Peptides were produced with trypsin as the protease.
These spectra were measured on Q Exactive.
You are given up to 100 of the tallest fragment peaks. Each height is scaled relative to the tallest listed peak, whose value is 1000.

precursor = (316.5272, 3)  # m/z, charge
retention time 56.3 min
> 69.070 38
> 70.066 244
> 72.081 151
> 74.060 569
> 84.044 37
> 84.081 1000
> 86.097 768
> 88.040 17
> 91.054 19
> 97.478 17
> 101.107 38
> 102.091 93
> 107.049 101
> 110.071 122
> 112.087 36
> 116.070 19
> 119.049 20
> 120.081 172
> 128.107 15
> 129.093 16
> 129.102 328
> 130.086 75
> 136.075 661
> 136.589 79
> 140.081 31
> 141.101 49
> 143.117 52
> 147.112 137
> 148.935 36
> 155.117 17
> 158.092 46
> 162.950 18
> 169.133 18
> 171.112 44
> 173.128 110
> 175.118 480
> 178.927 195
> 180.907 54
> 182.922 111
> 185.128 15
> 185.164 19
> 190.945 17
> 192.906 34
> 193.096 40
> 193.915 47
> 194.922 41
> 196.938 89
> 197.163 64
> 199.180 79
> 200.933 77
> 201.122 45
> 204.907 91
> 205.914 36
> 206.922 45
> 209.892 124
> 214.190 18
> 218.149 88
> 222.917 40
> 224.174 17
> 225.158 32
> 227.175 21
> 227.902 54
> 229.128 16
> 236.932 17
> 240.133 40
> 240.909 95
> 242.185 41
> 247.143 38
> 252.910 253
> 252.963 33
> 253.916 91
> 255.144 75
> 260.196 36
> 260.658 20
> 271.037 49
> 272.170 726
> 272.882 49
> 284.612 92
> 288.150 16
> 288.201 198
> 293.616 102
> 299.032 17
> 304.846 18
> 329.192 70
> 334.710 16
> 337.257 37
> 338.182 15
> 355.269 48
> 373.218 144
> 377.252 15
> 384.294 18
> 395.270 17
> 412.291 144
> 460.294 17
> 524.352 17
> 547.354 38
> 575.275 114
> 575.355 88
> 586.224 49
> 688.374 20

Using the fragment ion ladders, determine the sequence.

For the precursor at m/z 316.5272 in charge state 3+, the neutral mass is 946.560 Da.

We read the y series from the C-terminus, starting from water plus a proton (19.018):
y1 175.118: +156.100 = R
y2 272.170: +97.052 = P
y3 373.218: +101.048 = T
End of the y ladder to MH+: 574.35 = residues left unassigned

Series: b; read from: N-terminus; start: a proton (1.007):
b2 242.185: +241.178 = a gap (could be K + L/I, in either order)
b3 355.269: +113.084 = L/I
b4 412.291: +57.022 = G
b5 575.355: +163.064 = Y
The last b ion falls 354.20 short of MH+ minus water, which corresponds to residues left unassigned

From these steps alone: [241.178 Da]LGYTPR. Mass does not tell L from I, so L stands for either.

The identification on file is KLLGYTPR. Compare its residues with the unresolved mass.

KL accounts for the 241.178 gap (calc. 241.179).
Total: 946.560 Da calculated, 946.560 Da from the precursor.

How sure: 0.99
Peaks accounted for: 175.12 y1; 272.17 y2; 136.59 y2²⁺; 373.22 y3; 242.19 b2; 355.27 b3; 412.29 b4; 575.36 b5; 158.09 y1-NH3; 255.14 y2-NH3; 288.15 y5-H2O²⁺; 688.37 y6-H2O; 224.17 b2-H2O; 225.16 b2-NH3; 337.26 b3-H2O; 169.13 b3-H2O²⁺; 101.11 a1; 214.19 a2; 384.29 a4; 547.35 a5; 70.07 immonium P; 74.06 immonium T; 84.08 immonium K-NH3; 86.10 immonium L/I; 112.09 immonium R-NH3; 136.08 immonium Y